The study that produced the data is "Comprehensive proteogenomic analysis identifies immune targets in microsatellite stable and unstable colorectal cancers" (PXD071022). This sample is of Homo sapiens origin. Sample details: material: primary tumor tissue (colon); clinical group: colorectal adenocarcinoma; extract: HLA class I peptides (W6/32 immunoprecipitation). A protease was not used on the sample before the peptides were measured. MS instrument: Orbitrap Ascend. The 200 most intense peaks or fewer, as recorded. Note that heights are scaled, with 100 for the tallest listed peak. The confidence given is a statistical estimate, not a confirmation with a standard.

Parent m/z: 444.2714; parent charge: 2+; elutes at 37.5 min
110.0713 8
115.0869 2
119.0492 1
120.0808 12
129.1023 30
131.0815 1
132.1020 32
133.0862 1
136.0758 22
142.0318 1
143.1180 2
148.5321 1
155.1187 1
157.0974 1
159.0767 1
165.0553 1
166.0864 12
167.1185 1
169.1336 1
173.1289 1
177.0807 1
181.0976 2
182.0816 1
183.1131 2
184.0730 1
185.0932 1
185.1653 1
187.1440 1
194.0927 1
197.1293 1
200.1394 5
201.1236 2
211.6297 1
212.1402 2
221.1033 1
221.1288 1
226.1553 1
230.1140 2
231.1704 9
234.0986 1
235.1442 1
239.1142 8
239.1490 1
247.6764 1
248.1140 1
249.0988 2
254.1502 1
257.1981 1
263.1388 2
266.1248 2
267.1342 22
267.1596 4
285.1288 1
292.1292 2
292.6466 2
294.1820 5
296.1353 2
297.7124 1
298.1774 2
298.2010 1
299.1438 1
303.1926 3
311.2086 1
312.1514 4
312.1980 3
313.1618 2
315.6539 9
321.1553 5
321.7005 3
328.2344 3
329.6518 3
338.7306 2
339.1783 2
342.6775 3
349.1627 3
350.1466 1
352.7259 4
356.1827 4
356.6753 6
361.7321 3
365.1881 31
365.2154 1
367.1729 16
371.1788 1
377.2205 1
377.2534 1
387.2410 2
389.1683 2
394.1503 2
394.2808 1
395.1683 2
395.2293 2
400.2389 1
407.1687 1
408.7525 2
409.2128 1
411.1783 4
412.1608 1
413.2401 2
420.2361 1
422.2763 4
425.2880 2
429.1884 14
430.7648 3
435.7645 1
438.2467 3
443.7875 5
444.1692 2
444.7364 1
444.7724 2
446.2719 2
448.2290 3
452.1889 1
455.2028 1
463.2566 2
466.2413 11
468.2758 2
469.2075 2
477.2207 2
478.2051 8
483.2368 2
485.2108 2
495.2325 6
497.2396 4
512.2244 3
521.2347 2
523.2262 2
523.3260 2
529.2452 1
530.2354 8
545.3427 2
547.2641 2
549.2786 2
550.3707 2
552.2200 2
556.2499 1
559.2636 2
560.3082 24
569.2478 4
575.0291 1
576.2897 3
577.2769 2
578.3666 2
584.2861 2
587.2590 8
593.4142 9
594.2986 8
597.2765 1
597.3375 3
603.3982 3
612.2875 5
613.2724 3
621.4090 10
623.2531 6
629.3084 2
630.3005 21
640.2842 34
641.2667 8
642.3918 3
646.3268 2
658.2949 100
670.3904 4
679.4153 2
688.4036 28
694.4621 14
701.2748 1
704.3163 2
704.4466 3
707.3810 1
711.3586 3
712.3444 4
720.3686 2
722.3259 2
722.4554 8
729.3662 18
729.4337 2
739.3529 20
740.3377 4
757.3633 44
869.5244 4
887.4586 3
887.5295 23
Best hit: AKKPPVTF, probability 99%
Calculated mass: 886.5276 Da
Bonds covered: 6 of 7
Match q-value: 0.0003
Source protein: Tripartite motif-containing protein 29 (TRIM29, Q14134)
Precursor neutral mass: 886.528 Da
Fragment matches: 120.08 immonium F, 166.09 y1, 183.11 b2-NH3, 200.14 b2, 267.13 y2, 311.21 b6 2+, 328.23 b3, 352.73 b7-H2O 2+, 361.73 b7 2+, 400.24 y7-NH3 2+, 408.75 y7 2+, 425.29 b4, 463.26 y4, 560.31 y5, 593.41 a6, 603.40 b6-H2O, 621.41 b6, 670.39 y6-H2O, 688.40 y6, 694.46 a7, 704.45 b7-H2O, 722.46 b7, 887.53 parent